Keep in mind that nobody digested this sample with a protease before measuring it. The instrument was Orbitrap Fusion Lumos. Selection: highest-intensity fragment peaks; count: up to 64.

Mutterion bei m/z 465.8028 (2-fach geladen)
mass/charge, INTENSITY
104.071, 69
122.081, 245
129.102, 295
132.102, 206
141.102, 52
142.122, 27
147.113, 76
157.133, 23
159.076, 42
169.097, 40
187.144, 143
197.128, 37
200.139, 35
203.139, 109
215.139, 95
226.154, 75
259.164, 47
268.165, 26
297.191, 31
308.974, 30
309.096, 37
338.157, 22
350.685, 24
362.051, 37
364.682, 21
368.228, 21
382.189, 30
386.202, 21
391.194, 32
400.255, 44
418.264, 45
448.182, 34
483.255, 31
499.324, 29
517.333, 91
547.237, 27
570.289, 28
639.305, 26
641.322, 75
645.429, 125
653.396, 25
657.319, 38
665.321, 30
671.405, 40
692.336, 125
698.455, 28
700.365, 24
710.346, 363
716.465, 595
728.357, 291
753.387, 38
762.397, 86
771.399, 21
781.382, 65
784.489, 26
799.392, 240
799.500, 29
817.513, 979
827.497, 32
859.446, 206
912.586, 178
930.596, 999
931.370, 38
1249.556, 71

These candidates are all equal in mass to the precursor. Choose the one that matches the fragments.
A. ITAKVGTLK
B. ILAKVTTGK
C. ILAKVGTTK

A, ITAKVGTLK. b and y ions that find a matching peak: 9 for A, 3 for B and 3 for C.

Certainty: 99%
Labelled peaks: y1-H2O+ at 129.102; y1+ at 147.113; a2+ at 187.144; b2-H2O+ at 197.128; b2+ at 215.139; b3-H2O+ at 268.165; y4-H2O+ at 400.255; y4+ at 418.264; y5-H2O+ at 499.324; y5+ at 517.333; y6+ at 645.429; b7-H2O+ at 653.396; b7+ at 671.405; y7-H2O+ at 698.455; y7+ at 716.465; b8+ at 784.489; y8-H2O+ at 799.500; y8+ at 817.513; parent+ at 930.596